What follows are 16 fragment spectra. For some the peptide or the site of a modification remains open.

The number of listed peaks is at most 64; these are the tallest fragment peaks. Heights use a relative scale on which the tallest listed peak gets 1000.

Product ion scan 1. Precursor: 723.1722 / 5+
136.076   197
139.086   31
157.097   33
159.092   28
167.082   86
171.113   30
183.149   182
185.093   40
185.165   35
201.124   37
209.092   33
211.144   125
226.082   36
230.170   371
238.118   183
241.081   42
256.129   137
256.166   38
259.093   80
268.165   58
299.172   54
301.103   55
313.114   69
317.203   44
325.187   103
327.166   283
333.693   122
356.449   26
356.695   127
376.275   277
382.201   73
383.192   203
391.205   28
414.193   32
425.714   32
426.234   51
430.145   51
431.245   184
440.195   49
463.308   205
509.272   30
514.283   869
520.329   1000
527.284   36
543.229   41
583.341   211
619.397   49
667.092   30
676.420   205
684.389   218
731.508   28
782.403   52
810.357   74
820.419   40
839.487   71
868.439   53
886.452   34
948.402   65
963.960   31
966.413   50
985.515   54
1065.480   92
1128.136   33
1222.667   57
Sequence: (tmt)-SNT(ph)PTSSVPSAAVTPLNESLQPLGDYGVGSK(tmt) - 90%
Mods: a TMT 6/10/11-plex tag on the N-terminus, phosphorylation on T3 and a TMT 6/10/11-plex tag on K31 | Mass error: +2.0 ppm | Explained intensity: 74% | Bond coverage: 9 of 30 | Taxon: Homo sapiens | Neutral mass: 3610.825 Da
Marked peaks:
136.076 → immonium Y
157.097 → internal GV
167.082 → internal PS-H2O
171.113 → internal AV
183.149 → internal PL-CO
185.093 → internal PS
201.124 → internal VT
211.144 → internal PL
230.170 → intact tag
238.118 → internal PSA-H2O
256.129 → internal PSA
268.165 → internal PLG
317.203 → b1
325.187 → internal PLN
327.166 → internal PSAA
376.275 → y1
383.192 → internal PLGD
426.234 → internal TPLN
431.245 → b2
463.308 → y2
514.283 → b3-H3PO4
520.329 → y3
527.284 → internal PSAAVT
619.397 → y4
676.420 → y5
810.357 → b5
839.487 → y6
886.452 → b7-H3PO4
966.413 → b7-H2O
985.515 → b8-H3PO4
1065.480 → b8-H2O

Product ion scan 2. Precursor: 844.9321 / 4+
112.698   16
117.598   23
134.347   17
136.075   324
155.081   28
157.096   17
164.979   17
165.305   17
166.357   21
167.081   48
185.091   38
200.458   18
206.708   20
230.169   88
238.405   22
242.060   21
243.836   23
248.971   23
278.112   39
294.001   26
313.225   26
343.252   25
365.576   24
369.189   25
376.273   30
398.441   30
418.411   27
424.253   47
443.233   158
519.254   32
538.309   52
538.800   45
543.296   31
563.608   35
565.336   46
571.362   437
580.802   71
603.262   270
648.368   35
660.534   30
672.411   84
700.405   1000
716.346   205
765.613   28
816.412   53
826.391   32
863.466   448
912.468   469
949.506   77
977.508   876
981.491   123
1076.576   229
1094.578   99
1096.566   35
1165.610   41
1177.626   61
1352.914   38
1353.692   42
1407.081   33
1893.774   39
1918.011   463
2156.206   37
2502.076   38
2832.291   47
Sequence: (tmt)-LLDEYNVTPSPPGTVLTSALS(ph)PVIC(cam)GPNR - 99%
Mods: a TMT 6/10/11-plex tag on the N-terminus, phosphorylation on S21 and carbamidomethylation on C25 | Mass error: +0.1 ppm | Explained intensity: 81% | Bond coverage: 11 of 28 | Taxon: Homo sapiens | Neutral mass: 3375.699 Da
Marked peaks:
136.075 → immonium Y
155.081 → internal PG
157.096 → internal PS-CO
167.081 → internal PS-H2O
185.091 → internal PS
230.169 → intact tag
278.112 → internal YN
343.252 → b1
369.189 → y3-NH3
443.233 → y4
571.362 → b3
603.262 → y5
672.411 → a4
700.405 → b4
716.346 → y6
863.466 → b5
912.468 → y8
977.508 → b6
981.491 → y9-H3PO4
1076.576 → b7
1094.578 → y10-H3PO4
1165.610 → y11-H3PO4
1177.626 → b8
1353.692 → y13-H3PO4
1918.011 → y19-H3PO4

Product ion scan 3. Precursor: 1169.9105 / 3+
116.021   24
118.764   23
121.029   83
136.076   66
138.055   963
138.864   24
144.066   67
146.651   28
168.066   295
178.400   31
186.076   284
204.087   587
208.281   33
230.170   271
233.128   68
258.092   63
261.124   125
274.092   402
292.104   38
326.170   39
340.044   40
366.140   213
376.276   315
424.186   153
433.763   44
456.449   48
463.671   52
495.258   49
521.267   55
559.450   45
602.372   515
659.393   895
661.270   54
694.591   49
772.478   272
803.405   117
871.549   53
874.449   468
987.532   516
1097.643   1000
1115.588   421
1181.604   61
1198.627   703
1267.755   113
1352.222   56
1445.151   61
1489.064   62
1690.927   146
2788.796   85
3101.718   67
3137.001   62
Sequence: (tmt)-ETTQNALQT(ph)PC(cam)YTPYYVAPEVLGPEK(tmt) - 60% or (tmt)-ETTQNALQTPC(cam)YT(ph)PYYVAPEVLGPEK(tmt) - 25% or (tmt)-ETTQNALQTPC(cam)Y(ph)TPYYVAPEVLGPEK(tmt) - 10%
Localization is not certain.
Taxon: Homo sapiens | Neutral mass: 3506.710 Da
Marked peaks, assuming the first:
136.076 → immonium Y
230.170 → intact tag
233.128 → internal PY-CO
258.092 → internal PC(cam)
261.124 → internal PY
326.170 → internal PEV
376.276 → y1
424.186 → internal PYY
602.372 → y3
659.393 → y4
772.478 → y5
803.405 → b5
871.549 → y6
874.449 → b6
987.532 → b7
1097.643 → y8
1115.588 → b8
1198.627 → b9-H3PO4
1267.755 → y10
1690.927 → y13

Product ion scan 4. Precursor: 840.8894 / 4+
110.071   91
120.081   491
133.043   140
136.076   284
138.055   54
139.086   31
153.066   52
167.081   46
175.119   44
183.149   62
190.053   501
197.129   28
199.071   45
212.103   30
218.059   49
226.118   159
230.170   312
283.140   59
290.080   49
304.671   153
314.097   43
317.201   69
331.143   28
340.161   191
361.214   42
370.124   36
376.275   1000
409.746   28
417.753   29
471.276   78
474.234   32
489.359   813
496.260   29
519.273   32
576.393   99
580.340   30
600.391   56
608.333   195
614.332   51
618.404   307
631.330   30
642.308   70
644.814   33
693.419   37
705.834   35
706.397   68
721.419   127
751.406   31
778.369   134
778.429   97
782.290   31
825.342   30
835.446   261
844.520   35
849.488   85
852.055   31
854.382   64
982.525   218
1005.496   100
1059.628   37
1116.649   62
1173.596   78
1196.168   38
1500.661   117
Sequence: (tmt)-SPGHILC(cam)C(cam)EC(cam)GVPIS(ph)PNPANIC(cam)VAC(cam)LR - 90%
Mods: a TMT 6/10/11-plex tag on the N-terminus, carbamidomethylation on C7, carbamidomethylation on C8, carbamidomethylation on C10, phosphorylation on S15, carbamidomethylation on C22 and carbamidomethylation on C25 | Mass error: -0.7 ppm | Explained intensity: 24% | Bond coverage: 12 of 26 | Taxon: Homo sapiens | Neutral mass: 3359.528 Da
Marked peaks:
110.071 → immonium H
133.043 → immonium C(cam)
175.119 → y1
230.170 → intact tag
304.671 → b4^2
317.201 → b1
361.214 → b5^2
417.753 → b6^2
471.276 → b3
519.273 → y4
580.340 → a4
608.333 → b4
642.308 → b9^2
693.419 → a5
721.419 → b5
778.369 → y6
1005.496 → y8
1173.596 → y10
1500.661 → b11

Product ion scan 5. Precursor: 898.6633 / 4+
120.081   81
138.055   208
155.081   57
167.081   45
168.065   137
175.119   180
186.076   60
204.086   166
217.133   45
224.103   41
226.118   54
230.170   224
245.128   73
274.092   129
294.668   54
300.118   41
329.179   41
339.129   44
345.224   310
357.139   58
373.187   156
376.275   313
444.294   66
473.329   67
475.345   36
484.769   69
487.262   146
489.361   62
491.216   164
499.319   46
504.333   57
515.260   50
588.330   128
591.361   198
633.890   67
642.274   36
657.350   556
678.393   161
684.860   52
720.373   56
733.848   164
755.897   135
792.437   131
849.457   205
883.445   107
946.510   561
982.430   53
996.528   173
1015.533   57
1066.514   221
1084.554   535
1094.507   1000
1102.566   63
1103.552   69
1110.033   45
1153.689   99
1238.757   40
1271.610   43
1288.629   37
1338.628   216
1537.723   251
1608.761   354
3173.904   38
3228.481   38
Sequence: (tmt)-RSDS(ph)PEIPFQAAAGPSDGLDASS(ph)PGNSFVGLR - 95%
Mods: a TMT 6/10/11-plex tag on the N-terminus, phosphorylation on S4 and phosphorylation on S23 | Mass error: -1.2 ppm | Explained intensity: 71% | Bond coverage: 15 of 31 | Taxon: Homo sapiens | Neutral mass: 3590.624 Da
Marked peaks:
120.081 → immonium F
155.081 → internal GP
175.119 → y1
217.133 → internal PF-CO
226.118 → internal AGP
230.170 → intact tag
245.128 → internal PF
294.668 → b3^2
300.118 → internal PSD
329.179 → b4-H3PO4^2
345.224 → y3
357.139 → internal GPSD
373.187 → internal PFQ
444.294 → y4
491.216 → b6^2
515.260 → internal PFQAA
588.330 → b3
591.361 → y5
657.350 → b4-H3PO4
678.393 → y6
684.860 → b10-H3PO4^2
720.373 → b11-H3PO4^2
733.848 → b10^2
755.897 → b12-H3PO4^2
792.437 → y7
849.457 → y8
883.445 → b6-H3PO4
946.510 → y9
996.528 → b7-H3PO4
1015.533 → y10-H3PO4
1066.514 → a7
1094.507 → b7
1102.566 → y11-H3PO4
1288.629 → y13-H3PO4
1338.628 → b9
1537.723 → b11
1608.761 → b12

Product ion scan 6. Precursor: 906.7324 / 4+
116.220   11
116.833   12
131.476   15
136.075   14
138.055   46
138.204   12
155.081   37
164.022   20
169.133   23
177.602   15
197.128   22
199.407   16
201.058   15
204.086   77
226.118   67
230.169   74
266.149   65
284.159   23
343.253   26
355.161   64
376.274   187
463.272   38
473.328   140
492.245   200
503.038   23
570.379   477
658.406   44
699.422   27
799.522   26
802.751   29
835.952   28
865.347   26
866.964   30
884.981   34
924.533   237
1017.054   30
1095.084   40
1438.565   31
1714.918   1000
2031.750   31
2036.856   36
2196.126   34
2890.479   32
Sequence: (tmt)-NLEELEEK(tmt)STTPPPAEPVS(ph)LPQEPPK(tmt) - 35% or (tmt)-NLEELEEK(tmt)STT(ph)PPPAEPVSLPQEPPK(tmt) - 10% or (tmt)-NLEELEEK(tmt)S(ph)TTPPPAEPVSLPQEPPK(tmt) - 10% or (tmt)-NLEELEEK(tmt)ST(ph)TPPPAEPVSLPQEPPK(tmt) - 5%
Localization is not certain.
Neutral mass: 3622.900 Da
Marked peaks, assuming the first:
169.133 → internal PV-CO
197.128 → internal PV
226.118 → internal PQ
230.169 → intact tag
266.149 → internal PPA
355.161 → internal PQE
376.274 → y1
473.328 → y2
492.245 → internal PPPAE
570.379 → y3
699.422 → y4
866.964 → b11^2
924.533 → y6
1714.918 → b11-H2O

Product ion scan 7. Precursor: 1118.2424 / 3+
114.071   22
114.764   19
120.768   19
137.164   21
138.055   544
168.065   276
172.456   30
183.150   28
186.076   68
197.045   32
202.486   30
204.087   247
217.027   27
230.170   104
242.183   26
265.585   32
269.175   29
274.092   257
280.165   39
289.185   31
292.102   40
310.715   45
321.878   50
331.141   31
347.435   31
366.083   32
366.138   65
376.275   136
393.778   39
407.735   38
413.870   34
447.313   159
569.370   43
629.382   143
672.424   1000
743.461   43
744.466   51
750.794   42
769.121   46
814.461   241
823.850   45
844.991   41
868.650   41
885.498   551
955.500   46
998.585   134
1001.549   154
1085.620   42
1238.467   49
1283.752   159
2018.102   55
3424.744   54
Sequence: (tmt)-LSAQGQAISVVGSLSSMS(ph)PLEEEAPQAK(tmt) - 60% or (tmt)-LSAQGQAISVVGS(ph)LSSMSPLEEEAPQAK(tmt) - 10% or (tmt)-LSAQGQAISVVGSLSS(ph)MSPLEEEAPQAK(tmt) - 10% or (tmt)-LSAQGQAISVVGSLS(ph)SMSPLEEEAPQAK(tmt) - 10%
Localization is not certain.
Taxon: Homo sapiens | Neutral mass: 3351.705 Da
Marked peaks, assuming the first:
230.170 → intact tag
376.275 → y1
447.313 → y2
629.382 → b4
672.424 → y4
743.461 → y5
814.461 → b6
885.498 → b7
998.585 → b8
1001.549 → y7
1085.620 → b9
1283.752 → b11

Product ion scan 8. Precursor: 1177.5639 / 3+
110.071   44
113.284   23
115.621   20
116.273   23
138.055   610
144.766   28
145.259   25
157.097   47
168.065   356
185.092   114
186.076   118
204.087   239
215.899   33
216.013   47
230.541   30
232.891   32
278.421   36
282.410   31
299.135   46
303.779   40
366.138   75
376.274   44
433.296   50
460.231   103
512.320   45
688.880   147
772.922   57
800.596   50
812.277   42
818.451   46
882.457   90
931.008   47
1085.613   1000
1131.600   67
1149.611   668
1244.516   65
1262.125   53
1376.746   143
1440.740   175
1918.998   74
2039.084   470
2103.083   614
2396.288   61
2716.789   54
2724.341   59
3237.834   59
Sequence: (ac)-AAPSPSGGGGSGGGSGSGTPGPVGSPAPGHPAVSSM(ox)QGK(tmt) - 60%
Neutral mass: 3529.670 Da
Marked peaks:
110.071 → immonium H
157.097 → a2
185.092 → b2
299.135 → internal PSGG
376.274 → y1
433.296 → y2
460.231 → internal PAPGH
818.451 → y6-CH4SO
882.457 → y6
1085.613 → y9-CH4SO
1131.600 → y9-H2O
1149.611 → y9
1376.746 → y12-CH4SO
1440.740 → y12
2039.084 → y20-CH4SO
2103.083 → y20

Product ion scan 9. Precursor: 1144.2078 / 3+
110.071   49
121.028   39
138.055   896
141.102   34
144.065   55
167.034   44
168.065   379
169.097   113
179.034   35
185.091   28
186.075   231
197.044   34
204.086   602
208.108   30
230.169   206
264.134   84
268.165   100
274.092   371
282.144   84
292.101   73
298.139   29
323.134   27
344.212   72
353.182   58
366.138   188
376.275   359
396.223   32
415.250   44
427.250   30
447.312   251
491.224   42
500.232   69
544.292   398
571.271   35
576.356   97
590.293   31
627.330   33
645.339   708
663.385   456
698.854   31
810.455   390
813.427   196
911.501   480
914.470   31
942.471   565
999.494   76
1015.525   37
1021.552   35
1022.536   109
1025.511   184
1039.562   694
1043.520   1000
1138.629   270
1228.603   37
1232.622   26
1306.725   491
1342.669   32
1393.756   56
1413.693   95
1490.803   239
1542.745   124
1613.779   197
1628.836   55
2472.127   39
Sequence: (tmt)-NAETPAETPTTAEAC(cam)S(ph)PSPAVQTFSEAK(tmt) - 99%
Mods: a TMT 6/10/11-plex tag on the N-terminus, carbamidomethylation on C15, phosphorylation on S16 and a TMT 6/10/11-plex tag on K28 | Mass error: -1.1 ppm | Explained intensity: 72% | Bond coverage: 22 of 27 | Taxon: Homo sapiens | Neutral mass: 3429.602 Da
Marked peaks:
141.102 → internal PA-CO
169.097 → internal PA
185.091 → internal PS
230.169 → intact tag
264.134 → internal PSP-H2O
268.165 → internal PAV
282.144 → internal PSP
298.139 → internal PAE
344.212 → b1
353.182 → internal PSPA
376.275 → y1
396.223 → internal PAVQ
415.250 → b2
447.312 → y2
500.232 → internal PTTAE
544.292 → b3
571.271 → internal PTTAEA
576.356 → y3
627.330 → b4-H2O
645.339 → b4
663.385 → y4
810.455 → y5
813.427 → b6
911.501 → y6
914.470 → a7
942.471 → b7
1015.525 → a8
1021.552 → y7-H2O
1022.536 → y7-NH3
1025.511 → b8-H2O
1039.562 → y7
1043.520 → b8
1138.629 → y8
1306.725 → y10
1342.669 → b11
1393.756 → y11
1413.693 → b12
1490.803 → y12
1542.745 → b13
1613.779 → b14
2472.127 → y21-NH3

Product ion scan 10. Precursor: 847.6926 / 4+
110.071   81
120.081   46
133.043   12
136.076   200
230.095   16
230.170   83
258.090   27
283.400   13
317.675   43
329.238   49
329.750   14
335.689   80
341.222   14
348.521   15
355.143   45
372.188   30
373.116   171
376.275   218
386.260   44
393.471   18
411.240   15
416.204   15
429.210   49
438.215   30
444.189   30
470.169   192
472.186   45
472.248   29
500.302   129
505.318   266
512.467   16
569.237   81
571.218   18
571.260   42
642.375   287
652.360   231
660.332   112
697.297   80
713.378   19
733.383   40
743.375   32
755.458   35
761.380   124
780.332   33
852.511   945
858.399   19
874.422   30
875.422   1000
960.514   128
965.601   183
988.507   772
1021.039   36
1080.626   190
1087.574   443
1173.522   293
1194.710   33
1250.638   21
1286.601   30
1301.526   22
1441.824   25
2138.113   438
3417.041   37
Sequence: (tmt)-VGNC(cam)TNIVYPPC(cam)DVQTFLDIPLHEK(tmt) - 99%
Mods: a TMT 6/10/11-plex tag on the N-terminus, carbamidomethylation on C4, carbamidomethylation on C12 and a TMT 6/10/11-plex tag on K25 | Mass error: +0.1 ppm | Explained intensity: 85% | Bond coverage: 18 of 24 | Taxon: Homo sapiens | Neutral mass: 3386.741 Da
Marked peaks:
110.071 → immonium H
120.081 → immonium F
133.043 → immonium C(cam)
136.076 → immonium Y
230.095 → internal PC(cam)-CO
230.170 → intact tag
258.090 → internal PC(cam)
329.238 → b1
355.143 → internal PPC(cam)
373.116 → internal PC(cam)D
376.275 → y1
386.260 → b2
470.169 → internal PPC(cam)D
472.186 → internal PC(cam)DV
500.302 → b3
505.318 → y2
569.237 → internal PPC(cam)DV
642.375 → y3
660.332 → b4
697.297 → internal PPC(cam)DVQ
713.378 → y16^3
733.383 → a5
743.375 → b5-H2O
755.458 → y4
761.380 → b5
852.511 → y5
858.399 → b6-NH3
875.422 → b6
960.514 → a7
965.601 → y6
988.507 → b7
1021.039 → y15^2
1080.626 → y7
1087.574 → b8
1250.638 → b9
1441.824 → y10
2138.113 → y16

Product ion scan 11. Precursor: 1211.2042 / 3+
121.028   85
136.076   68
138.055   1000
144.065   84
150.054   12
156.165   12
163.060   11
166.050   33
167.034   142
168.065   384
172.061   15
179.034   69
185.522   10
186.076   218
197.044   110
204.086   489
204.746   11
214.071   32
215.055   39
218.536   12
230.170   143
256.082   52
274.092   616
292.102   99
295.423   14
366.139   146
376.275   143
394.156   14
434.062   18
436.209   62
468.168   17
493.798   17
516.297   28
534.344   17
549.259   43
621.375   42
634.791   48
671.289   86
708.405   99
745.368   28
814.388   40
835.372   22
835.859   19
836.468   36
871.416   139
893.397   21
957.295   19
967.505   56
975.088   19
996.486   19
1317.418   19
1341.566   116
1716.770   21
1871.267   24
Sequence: (tmt)-GTGAGGDS(ph)GPEEDYLSLGAEAC(cam)NFMQSSSAK(tmt) - 90%
Mods: a TMT 6/10/11-plex tag on the N-terminus, phosphorylation on S8, carbamidomethylation on C22 and a TMT 6/10/11-plex tag on K31 | Mass error: +0.3 ppm | Explained intensity: 19% | Bond coverage: 9 of 30 | Taxon: Homo sapiens | Neutral mass: 3630.591 Da
Marked peaks:
136.076 → immonium Y
230.170 → intact tag
376.275 → y1
516.297 → b4
534.344 → y3
621.375 → y4
708.405 → y5
745.368 → b7
814.388 → b8-H3PO4
836.468 → y6
871.416 → b9-H3PO4
967.505 → y7
1341.566 → b13-H3PO4
1716.770 → y14

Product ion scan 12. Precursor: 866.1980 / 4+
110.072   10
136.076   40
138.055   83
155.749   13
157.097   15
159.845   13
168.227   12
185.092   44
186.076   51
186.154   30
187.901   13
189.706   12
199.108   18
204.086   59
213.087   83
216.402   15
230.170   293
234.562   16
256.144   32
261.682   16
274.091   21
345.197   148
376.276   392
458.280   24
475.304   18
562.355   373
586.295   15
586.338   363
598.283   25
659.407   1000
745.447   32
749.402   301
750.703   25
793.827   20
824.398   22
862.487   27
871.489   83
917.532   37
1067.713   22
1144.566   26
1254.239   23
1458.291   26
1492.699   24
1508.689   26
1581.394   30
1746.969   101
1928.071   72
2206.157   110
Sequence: (tmt)-DLQYIT(ph)VSK(tmt)EELSSGDSLSPDPWK(tmt) - 40% or (tmt)-DLQYITVS(ph)K(tmt)EELSSGDSLSPDPWK(tmt) - 20% or (tmt)-DLQYITVSK(tmt)EELSSGDSLS(ph)PDPWK(tmt) - 15% or (tmt)-DLQYITVSK(tmt)EELS(ph)SGDSLSPDPWK(tmt) - 5%
Localization is not certain.
Neutral mass: 3460.763 Da
Marked peaks, assuming the first:
136.076 → immonium Y
157.097 → internal SP-CO
185.092 → internal SP
213.087 → internal PD
230.170 → intact tag
345.197 → b1
376.276 → y1
458.280 → b2
562.355 → y2
586.338 → b3
659.407 → y3
749.402 → b4
862.487 → b5
871.489 → y5
1746.969 → b11-H3PO4
2206.157 → b16-H3PO4

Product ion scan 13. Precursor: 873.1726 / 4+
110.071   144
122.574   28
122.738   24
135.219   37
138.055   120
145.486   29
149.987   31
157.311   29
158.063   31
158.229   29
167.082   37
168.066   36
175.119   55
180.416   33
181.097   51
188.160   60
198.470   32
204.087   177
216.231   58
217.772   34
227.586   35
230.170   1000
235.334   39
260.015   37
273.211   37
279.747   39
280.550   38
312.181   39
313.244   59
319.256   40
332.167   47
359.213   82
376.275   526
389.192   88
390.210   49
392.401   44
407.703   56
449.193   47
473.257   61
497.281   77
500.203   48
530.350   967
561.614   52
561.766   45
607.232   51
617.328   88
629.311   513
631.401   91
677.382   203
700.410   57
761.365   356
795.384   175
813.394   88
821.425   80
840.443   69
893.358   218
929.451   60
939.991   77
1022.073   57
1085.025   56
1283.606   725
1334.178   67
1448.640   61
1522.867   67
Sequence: (tmt)-ENSS(ph)PSVTSANLDHTK(tmt)PC(cam)WYWDK(tmt) - 65% or (tmt)-ENS(ph)SPSVTSANLDHTK(tmt)PC(cam)WYWDK(tmt) - 25%
Localization is not certain.
Taxon: Homo sapiens | Neutral mass: 3488.661 Da
Marked peaks, assuming the first:
110.071 → immonium H
230.170 → intact tag
359.213 → b1
376.275 → y1
473.257 → b2
607.232 → internal PC(cam)WY
629.311 → b4-H3PO4
677.382 → y3
813.394 → b6-H3PO4
840.443 → y4
893.358 → b6-H2O
939.991 → y10^2
1283.606 → y7

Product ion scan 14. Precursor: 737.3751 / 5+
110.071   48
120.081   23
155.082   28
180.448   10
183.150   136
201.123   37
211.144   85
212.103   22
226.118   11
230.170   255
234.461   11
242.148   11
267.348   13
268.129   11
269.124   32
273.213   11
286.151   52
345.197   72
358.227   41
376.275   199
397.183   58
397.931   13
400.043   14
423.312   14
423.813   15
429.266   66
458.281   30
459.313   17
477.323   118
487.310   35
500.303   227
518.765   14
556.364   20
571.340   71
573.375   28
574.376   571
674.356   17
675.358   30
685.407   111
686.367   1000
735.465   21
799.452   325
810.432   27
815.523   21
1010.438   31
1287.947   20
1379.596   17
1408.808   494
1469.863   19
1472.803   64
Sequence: (tmt)-GAAAADLLSSS(ph)PESQHGGTQSPGGGQPLLQPTK(tmt) - 30% or (tmt)-GAAAADLLSSSPESQHGGTQS(ph)PGGGQPLLQPTK(tmt) - 30% or (tmt)-GAAAADLLS(ph)SSPESQHGGTQSPGGGQPLLQPTK(tmt) - 10% or (tmt)-GAAAADLLSS(ph)SPESQHGGTQSPGGGQPLLQPTK(tmt) - 5%
Localization is not certain.
Neutral mass: 3681.839 Da
Marked peaks, assuming the first:
110.071 → immonium H
155.082 → internal PG
183.150 → internal PL-CO
201.123 → internal LS
211.144 → internal PL
212.103 → internal PGG
226.118 → internal QP
230.170 → intact tag
242.148 → internal LQ
269.124 → internal PGGG
358.227 → b2
376.275 → y1
397.183 → internal PGGGQ
429.266 → b3
459.313 → y2-H2O
477.323 → y2
500.303 → b4
556.364 → y3-H2O
571.340 → b5
574.376 → y3
685.407 → y4-NH3
686.367 → b6
799.452 → b7
815.523 → y5

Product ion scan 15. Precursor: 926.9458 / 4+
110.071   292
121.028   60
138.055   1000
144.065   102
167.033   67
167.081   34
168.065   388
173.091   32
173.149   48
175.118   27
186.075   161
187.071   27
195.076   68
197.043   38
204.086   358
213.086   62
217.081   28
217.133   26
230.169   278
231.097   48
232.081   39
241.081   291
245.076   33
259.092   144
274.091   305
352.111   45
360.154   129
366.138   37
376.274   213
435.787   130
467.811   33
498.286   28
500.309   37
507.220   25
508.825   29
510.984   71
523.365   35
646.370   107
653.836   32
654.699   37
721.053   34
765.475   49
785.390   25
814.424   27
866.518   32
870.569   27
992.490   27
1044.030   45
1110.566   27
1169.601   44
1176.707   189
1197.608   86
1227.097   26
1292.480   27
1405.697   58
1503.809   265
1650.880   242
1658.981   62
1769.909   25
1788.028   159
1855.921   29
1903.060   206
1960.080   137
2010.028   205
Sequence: (tmt)-M(ox)GQAGS(ph)TISNSHAQPFDFPDDNQNSK(tmt)K(tmt) - 35% or (tmt)-M(ox)GQAGSTISNS(ph)HAQPFDFPDDNQNSK(tmt)K(tmt) - 20% or (tmt)-M(ox)GQAGST(ph)ISNSHAQPFDFPDDNQNSK(tmt)K(tmt) - 20% or (tmt)-M(ox)GQAGSTIS(ph)NSHAQPFDFPDDNQNSK(tmt)K(tmt) - 15%
Localization is not certain.
Taxon: Homo sapiens | Neutral mass: 3703.754 Da
Marked peaks, assuming the first:
110.071 → immonium H
230.169 → intact tag
360.154 → internal PFD
376.274 → y1
467.811 → y4^2
498.286 → b3-CH4SO
507.220 → internal PFDF
646.370 → y7^2
1176.707 → y6
1503.809 → y9
1650.880 → y10
2010.028 → y13

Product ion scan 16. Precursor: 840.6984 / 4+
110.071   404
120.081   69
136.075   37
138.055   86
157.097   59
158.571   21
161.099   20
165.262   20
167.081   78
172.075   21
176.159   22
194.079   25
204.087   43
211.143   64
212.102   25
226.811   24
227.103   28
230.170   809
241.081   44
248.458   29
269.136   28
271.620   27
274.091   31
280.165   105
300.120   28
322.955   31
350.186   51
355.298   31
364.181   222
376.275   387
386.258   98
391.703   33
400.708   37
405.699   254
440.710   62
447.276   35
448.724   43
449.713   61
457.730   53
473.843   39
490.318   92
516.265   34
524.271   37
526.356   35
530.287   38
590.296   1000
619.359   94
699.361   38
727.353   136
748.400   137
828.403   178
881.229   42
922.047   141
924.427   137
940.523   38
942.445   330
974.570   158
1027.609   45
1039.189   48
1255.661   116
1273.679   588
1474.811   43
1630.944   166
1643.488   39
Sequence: (tmt)-TGSDHTNPTS(ph)PLLVK(tmt)PSDLLEENK(tmt) - 80% or (tmt)-TGSDHTNPT(ph)SPLLVK(tmt)PSDLLEENK(tmt) - 15%
Localization is not certain.
Taxon: Homo sapiens | Neutral mass: 3358.764 Da
Marked peaks, assuming the first:
110.071 → immonium H
211.143 → internal PL
212.102 → internal NP
230.170 → intact tag
300.120 → internal PSD
364.181 → b5^2
376.275 → y1
405.699 → b6-H2O^2
447.276 → a3
490.318 → y2
590.296 → b4
619.359 → y3
699.361 → a5
727.353 → b5
748.400 → y4
828.403 → b6
922.047 → y12^2
924.427 → b7-H2O
942.445 → b7
974.570 → y6
1255.661 → y9-H2O
1273.679 → y9
1630.944 → y10

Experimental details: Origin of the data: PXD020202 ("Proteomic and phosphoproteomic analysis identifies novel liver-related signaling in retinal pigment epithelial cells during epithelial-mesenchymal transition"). The analysed material came from Homo sapiens. Protease for the digest: trypsin. Acquisition instrument: Q Exactive. Fragment peaks have been charge-reduced to 1+ wherever their charge could be determined.